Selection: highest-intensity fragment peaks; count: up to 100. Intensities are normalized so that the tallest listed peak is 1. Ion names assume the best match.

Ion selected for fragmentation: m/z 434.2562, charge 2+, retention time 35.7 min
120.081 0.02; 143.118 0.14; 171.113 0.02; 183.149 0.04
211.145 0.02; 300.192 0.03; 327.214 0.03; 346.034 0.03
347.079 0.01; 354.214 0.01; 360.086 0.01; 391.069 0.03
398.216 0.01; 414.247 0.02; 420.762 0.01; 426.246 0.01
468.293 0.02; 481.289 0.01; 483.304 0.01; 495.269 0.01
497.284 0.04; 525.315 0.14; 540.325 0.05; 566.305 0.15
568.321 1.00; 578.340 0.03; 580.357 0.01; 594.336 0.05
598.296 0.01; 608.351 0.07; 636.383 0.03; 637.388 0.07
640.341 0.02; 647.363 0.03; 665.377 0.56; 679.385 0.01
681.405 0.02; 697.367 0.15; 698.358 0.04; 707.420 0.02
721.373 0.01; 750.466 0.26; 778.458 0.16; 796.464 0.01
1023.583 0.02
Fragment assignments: 568.321 b6, 665.377 b7, 750.466 a8, 778.458 b8, 143.118 a2, 540.325 a6, 183.149 int PL-CO, 300.192 y3, 647.363 b7-H2O, 327.214 b3, 414.247 b4, 171.113 b2, 211.145 int PL, 398.216 int RSPG, 796.464 y8, 679.385 y7-H2O
Top candidate: AVRSPGPLA
Chance of being right: 0.99
Close rivals: n/a
Modifications: none; Monoisotopic mass: 866.4974 Da; Precursor mass error: +0.5 ppm; Explained intensity: 69%; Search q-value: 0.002; Protein: Calcium uptake protein 2, mitochondrial (MICU2, Q8IYU8); Neutral mass: 866.498 Da; Residues the ladder does not order: P5-G6

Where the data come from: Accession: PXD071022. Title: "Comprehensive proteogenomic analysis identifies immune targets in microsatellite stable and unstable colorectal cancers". Sample from Homo sapiens. The sample: material: primary tumor tissue (colon); clinical group: colorectal adenocarcinoma; extract: HLA class I peptides (W6/32 immunoprecipitation). Measurement was carried out with no protease digestion. The instrument was Orbitrap Ascend.